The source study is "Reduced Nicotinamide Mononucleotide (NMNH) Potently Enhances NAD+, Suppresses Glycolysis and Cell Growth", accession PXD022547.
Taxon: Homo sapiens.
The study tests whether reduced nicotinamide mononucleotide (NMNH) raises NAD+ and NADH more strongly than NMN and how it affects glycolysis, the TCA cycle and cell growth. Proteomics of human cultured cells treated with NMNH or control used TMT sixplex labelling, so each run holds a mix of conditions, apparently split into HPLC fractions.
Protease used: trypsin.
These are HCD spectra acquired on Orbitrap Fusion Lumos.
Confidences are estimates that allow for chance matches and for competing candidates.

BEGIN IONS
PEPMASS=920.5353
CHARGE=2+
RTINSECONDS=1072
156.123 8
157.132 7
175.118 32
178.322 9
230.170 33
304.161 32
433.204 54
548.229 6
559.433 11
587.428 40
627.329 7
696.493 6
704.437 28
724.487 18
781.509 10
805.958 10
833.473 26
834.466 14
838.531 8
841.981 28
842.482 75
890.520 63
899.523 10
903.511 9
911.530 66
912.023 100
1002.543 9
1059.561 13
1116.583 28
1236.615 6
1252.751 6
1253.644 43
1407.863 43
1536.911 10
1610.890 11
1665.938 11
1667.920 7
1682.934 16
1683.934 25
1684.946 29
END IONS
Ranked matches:
1. [TMT6plex]-K[TMT6plex]HGGPK[TMT6plex]DEER: 0.99
Modified residues: a TMT 6/10/11-plex tag on the N-terminus, a TMT 6/10/11-plex tag on K1 and a TMT 6/10/11-plex tag on K6
Precursor error: -0.6 ppm
Backbone bonds with an ion: 8 of 9
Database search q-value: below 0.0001
Neutral mass: 1839.056 Da
Residues the ladder does not order: P5-K6
Peak assignments: 175.118 (y1); 230.170 (intact tag); 304.161 (y2); 433.204 (y3); 548.229 (y4); 559.433 (a1); 587.428 (b1); 627.329 (y9++); 696.493 (a2); 704.437 (b7++); 724.487 (b2); 781.509 (b3); 833.473 (b9++); 838.531 (b4); 911.530 (prec-H2O++); 912.023 (prec-NH3++); 1002.543 (y6); 1059.561 (y7); 1116.583 (y8); 1236.615 (y9-NH3); 1253.644 (y9); 1407.863 (b7); 1536.911 (b8); 1665.938 (b9)